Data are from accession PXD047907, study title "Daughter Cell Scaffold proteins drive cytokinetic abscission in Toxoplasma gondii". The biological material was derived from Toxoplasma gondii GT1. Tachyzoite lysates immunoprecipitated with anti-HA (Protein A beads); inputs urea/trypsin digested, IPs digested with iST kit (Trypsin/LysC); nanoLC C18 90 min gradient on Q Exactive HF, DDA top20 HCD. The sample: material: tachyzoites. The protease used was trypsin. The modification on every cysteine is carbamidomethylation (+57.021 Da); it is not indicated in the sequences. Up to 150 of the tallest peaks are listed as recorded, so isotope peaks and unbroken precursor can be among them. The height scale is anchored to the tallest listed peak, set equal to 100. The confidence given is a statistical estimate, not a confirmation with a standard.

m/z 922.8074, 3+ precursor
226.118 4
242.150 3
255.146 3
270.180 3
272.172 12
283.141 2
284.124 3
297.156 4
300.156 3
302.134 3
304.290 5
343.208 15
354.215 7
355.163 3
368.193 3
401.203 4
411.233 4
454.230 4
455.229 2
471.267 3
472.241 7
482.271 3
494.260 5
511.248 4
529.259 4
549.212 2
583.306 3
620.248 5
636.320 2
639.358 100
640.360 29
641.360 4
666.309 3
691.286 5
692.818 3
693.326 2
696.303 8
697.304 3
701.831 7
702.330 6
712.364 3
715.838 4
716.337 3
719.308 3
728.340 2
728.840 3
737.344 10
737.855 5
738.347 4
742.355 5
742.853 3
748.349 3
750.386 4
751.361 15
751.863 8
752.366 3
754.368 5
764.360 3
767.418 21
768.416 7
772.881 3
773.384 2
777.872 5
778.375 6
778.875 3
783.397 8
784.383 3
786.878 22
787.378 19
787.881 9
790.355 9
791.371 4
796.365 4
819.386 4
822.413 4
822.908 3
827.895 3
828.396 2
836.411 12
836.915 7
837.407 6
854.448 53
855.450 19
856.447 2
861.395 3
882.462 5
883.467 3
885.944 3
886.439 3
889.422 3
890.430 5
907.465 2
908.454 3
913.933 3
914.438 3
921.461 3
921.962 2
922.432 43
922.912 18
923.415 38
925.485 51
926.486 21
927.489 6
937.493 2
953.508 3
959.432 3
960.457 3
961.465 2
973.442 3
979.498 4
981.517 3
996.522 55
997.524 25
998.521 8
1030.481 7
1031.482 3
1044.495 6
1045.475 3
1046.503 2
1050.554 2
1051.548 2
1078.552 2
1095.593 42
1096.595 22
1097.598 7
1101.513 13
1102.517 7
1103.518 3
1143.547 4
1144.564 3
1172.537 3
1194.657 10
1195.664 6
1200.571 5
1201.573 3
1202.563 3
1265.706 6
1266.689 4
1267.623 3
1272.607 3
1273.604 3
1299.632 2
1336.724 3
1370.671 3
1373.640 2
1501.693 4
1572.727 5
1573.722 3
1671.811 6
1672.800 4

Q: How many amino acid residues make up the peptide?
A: Number of residues: 28.

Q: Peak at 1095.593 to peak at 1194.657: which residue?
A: The distance between the peaks is 99.064, which fits the residue mass of valine (V), 99.068.

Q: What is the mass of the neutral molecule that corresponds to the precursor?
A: That works out to 2765.400 Da: (m/z − 1.00728) × 3.

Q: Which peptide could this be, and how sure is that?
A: VAETAGPQKPAGCYAAVVAASQPAQAPR (prob. 0.99)

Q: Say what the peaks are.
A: y2 +PR (272.172), y3 +A (343.208), y4 +Q (471.267), y6 +PA (639.358), y7 +Q (767.418), y8 +S (854.448), y9 +A (925.485), y10 +A (996.522), y11 +V (1095.593), y12 +V (1194.657), y13 +A (1265.706), y14 +A (1336.724), b3 +VAE (300.156), b4 +T (401.203), b5 +A (472.241), b6 +G (529.259), b8 +PQ (754.368), b9 +K (882.462), b11 +PA (1050.554), b13 +GC (1267.623), b14++ +Y (715.838), b15 +A (1501.693), b15++ (751.361), b16 +A (1572.727), b16++ (786.878), b17 +V (1671.811), b17++ (836.411), b18++ +V (885.944), y2-NH3 (255.146), y7-NH3 (750.386), y9-H2O (907.465), y9-NH3 (908.454), y10-NH3 (979.498), y11-NH3 (1078.552), b5-H2O (454.230), b6-H2O (511.248), b8-NH3 (737.344), b15-H2O++ (742.355), b16-H2O++ (777.872), b16-NH3++ (778.375), b17-NH3++ (827.895), internal PQ (226.118), internal AAV (242.150), internal AVV (270.180), internal GPQ (283.141), internal AET-H2O (284.124), internal QPA (297.156), internal AET (302.134), internal PQK (354.215), internal PAQA (368.193), internal GPQK (411.233), internal PAGCY (549.212), internal PAGCYA (620.248), b5-H2O isotope (455.229), y6 isotope (640.360), y6 2nd isotope (641.360), b14++ isotope (716.337), b8-NH3 isotope (738.347), b15-H2O++ isotope (742.853), b15++ isotope (751.863), b15++ 2nd isotope (752.366), y7 isotope (768.416), b16-NH3++ isotope (778.875), b16++ isotope (787.378), b16++ 2nd isotope (787.881), b17-NH3++ isotope (828.396), b17++ isotope (836.915), y8 isotope (855.450), y8 2nd isotope (856.447), b9 isotope (883.467), b18++ isotope (886.439), y9 isotope (926.486), y9 2nd isotope (927.489), y10 isotope (997.524), y10 2nd isotope (998.521), b11 isotope (1051.548), y11 isotope (1096.595), y11 2nd isotope (1097.598), y12 isotope (1195.664), b16 isotope (1573.722)

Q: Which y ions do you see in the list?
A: y2, y3, y4, y6, y7, y8, y9, y10, y11, y12, y13 and y14.

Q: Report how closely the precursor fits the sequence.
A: That is an error of +3.1 ppm, since the calculated m/z is 922.8046.